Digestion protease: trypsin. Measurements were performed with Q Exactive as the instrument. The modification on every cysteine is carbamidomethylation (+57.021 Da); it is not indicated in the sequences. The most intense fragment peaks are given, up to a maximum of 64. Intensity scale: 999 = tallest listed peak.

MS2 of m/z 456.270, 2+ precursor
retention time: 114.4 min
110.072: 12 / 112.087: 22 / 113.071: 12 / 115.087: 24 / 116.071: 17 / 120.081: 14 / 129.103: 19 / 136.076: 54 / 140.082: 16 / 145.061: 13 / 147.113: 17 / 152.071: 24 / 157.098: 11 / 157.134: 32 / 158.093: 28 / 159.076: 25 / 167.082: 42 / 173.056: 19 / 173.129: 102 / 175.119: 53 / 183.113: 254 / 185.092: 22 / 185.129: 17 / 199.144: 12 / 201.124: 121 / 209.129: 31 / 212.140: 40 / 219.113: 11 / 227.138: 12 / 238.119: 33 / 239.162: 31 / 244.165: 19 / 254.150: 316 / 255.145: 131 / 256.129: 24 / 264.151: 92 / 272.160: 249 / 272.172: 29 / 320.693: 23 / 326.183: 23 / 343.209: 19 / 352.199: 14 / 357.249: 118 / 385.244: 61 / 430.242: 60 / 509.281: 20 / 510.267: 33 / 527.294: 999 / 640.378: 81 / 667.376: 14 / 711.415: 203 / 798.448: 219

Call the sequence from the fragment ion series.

Converting the precursor at m/z 456.270 (2+) to neutral mass gives 910.525 Da.

We read the y series from the C-terminus, starting from water plus a proton (19.018):
y1 175.119: +156.101 = R
y2 272.172: +97.053 = P
y3 343.209: +71.037 = A
y4 430.242: +87.033 = S
y5 527.294: +97.052 = P
y7 711.415: +184.121 = possibly A + L/I (order not shown)
y8 798.448: +87.033 = S
From the last y ion up to MH+: 113.08 = L/I

b series (read from the N-terminus; start 1.007, a proton):
b2 201.124: +200.117 = possibly L/I + S, or T + V (order not shown)
b3 272.160: +71.036 = A
b4 385.244: +113.084 = L/I

Match: ISALPSAPR, calculated mass 910.524 Da. The masses do not tell L from I, so that choice is not read from the ladders.

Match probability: 99%
Ion assignments: 175.12 -> y1 | 272.17 -> y2 | 343.21 -> y3 | 430.24 -> y4 | 527.29 -> y5 | 264.15 -> y5^2 | 320.69 -> y6^2 | 711.42 -> y7 | 798.45 -> y8 | 201.12 -> b2 | 272.16 -> b3 | 385.24 -> b4 | 158.09 -> y1-17 | 255.15 -> y2-17 | 326.18 -> y3-17 | 509.28 -> y5-18 | 510.27 -> y5-17 | 183.11 -> b2-18 | 254.15 -> b3-18 | 173.13 -> a2 | 244.17 -> a3 | 357.25 -> a4 | 157.10 -> internal PS-28 | 157.13 -> internal AL-28 | 159.08 -> internal SA | 167.08 -> internal PS-18 | 185.09 -> internal PS | 185.13 -> internal AL | 238.12 -> internal PSA-18 | 256.13 -> internal PSA | 112.09 -> R-17 immonium